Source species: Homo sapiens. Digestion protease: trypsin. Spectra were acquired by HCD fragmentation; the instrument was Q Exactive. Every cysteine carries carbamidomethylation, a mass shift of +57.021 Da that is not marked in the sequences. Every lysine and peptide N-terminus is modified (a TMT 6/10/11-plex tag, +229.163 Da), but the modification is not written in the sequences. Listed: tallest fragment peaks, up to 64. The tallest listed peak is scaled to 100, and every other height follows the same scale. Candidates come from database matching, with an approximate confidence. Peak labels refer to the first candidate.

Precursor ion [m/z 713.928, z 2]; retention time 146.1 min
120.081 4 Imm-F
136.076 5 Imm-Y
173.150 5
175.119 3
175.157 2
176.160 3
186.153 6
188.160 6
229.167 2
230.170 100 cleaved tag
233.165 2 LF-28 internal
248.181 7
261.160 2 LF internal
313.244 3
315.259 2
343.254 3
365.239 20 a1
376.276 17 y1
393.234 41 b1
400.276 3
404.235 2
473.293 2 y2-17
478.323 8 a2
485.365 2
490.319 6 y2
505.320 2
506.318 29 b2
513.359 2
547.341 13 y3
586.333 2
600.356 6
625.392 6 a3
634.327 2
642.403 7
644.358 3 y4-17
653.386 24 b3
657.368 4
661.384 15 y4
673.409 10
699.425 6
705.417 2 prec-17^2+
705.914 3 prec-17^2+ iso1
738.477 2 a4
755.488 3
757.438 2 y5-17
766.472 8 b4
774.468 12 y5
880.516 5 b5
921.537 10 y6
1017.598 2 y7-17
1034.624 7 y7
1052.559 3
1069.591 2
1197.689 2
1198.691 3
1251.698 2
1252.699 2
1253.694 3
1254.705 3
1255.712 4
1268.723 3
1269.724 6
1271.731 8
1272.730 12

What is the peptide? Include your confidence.
YLFLNGNK
Reliability: 0.99
Other candidates: none

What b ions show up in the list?
b1, b2, b3, b4 and b5.